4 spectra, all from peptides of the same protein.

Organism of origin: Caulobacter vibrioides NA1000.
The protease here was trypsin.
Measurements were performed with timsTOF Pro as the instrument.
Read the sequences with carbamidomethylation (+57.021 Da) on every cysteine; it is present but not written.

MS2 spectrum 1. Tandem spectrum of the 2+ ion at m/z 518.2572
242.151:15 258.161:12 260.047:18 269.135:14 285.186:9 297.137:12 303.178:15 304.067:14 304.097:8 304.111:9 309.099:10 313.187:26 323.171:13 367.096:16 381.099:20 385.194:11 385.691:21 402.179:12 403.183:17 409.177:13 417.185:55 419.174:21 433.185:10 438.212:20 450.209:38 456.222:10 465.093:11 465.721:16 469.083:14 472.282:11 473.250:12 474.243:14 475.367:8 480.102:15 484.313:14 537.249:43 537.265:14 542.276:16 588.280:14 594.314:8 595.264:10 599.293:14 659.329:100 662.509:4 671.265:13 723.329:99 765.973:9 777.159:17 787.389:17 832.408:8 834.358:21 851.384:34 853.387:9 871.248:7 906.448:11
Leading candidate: ALQWSQM(+15.99)R
Probability correct: 0.99
Peak assignments: 313.187 is b3, 402.179 is internal-QWS, 417.185 is y6-H2O++, 433.185 is y3-NH3, 450.209 is y3, 473.250 is y4-CH4SO, 537.249 is y4, 659.329 is y5-CH4SO, 723.329 is y5, 787.389 is y6-CH4SO, 834.358 is y6-NH3, 851.384 is y6

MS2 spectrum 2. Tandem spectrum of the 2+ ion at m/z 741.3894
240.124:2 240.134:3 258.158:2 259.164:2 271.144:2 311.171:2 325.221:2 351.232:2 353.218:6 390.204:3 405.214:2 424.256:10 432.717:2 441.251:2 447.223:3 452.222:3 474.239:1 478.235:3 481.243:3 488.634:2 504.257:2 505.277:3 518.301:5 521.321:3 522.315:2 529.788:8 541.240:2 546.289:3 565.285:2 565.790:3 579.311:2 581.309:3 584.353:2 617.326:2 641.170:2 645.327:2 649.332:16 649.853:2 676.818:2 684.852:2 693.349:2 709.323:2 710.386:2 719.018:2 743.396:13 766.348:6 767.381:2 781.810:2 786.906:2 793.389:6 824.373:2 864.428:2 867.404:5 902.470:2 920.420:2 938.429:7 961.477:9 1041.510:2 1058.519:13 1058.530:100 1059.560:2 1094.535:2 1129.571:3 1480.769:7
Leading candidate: LAPAAPPAPDFSTAR
Probability correct: 0.99
Peak assignments: 240.134 is internal-APA, 311.171 is internal-APAA, 353.218 is b4, 424.256 is b5, 432.717 is y8++, 478.235 is internal-PPAPD, 481.243 is y9++, 505.277 is internal-PAAPPA, 565.285 is y11++, 581.309 is y5, 649.332 is y13++, 684.852 is y14++, 793.389 is y7, 864.428 is y8, 961.477 is y9, 1041.510 is y10-NH3, 1058.530 is y10, 1129.571 is y11

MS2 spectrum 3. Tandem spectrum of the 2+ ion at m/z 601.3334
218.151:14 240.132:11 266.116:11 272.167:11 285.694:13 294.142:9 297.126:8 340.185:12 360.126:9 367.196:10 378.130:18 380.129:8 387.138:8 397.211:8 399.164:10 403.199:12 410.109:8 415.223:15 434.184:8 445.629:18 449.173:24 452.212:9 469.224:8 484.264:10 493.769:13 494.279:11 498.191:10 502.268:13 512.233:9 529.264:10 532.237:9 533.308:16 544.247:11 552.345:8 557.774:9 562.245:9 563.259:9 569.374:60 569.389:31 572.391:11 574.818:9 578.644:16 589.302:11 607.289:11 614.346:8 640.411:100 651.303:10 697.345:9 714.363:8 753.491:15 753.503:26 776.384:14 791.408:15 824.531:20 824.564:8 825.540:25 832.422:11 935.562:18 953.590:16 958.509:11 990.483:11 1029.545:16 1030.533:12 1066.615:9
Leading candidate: M(+15.99)TEALAPLLAR
Probability correct: 0.99
Peak assignments: 360.126 is b3-H2O, 378.130 is b3, 449.173 is b4, 544.247 is b5-H2O, 552.345 is y5-NH3, 562.245 is b5, 569.374 is y5, 640.411 is y6, 753.503 is y7, 824.531 is y8, 935.562 is y9-H2O, 953.590 is y9

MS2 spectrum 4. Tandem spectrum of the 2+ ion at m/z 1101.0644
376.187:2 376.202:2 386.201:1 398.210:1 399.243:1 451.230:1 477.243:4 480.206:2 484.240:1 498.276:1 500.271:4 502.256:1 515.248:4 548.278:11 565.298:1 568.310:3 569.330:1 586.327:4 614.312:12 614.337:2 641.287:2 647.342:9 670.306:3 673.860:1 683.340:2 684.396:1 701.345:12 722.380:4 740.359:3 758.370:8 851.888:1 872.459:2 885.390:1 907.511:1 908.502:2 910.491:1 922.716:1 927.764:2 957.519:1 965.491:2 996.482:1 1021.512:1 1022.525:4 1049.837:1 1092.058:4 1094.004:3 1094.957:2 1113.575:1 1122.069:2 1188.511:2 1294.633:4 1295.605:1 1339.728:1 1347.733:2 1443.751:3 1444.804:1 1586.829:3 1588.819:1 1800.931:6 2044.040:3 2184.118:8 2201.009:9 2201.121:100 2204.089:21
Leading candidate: SALEGGVSGPPENVLFVATSNR
Probability correct: 0.99
Peak assignments: 376.187 is y3, 477.243 is y4, 515.248 is b6, 548.278 is y5, 614.312 is b7, 647.342 is y6, 673.860 is y12++, 683.340 is b8-H2O, 701.345 is b8, 722.380 is y13++, 740.359 is b9-H2O, 758.370 is b9, 872.459 is y17++, 907.511 is y8, 965.491 is y19++, 1092.058 is prec-H2O++, 1294.633 is b14, 1443.751 is y13, 1800.931 is y18, 2201.121 is prec

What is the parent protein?
ATP-dependent protease subunit (CCNA_02072, A0A0H3C846).

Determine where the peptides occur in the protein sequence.
MTEALAPLLAR (1-11), LAPAAPPAPDFSTAR (19-33), SALEGGVSGPPENVLFVATSNR (159-180), ALQWSQMR (247-254).

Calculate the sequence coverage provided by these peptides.
A total of 56 of 279 residues (20%).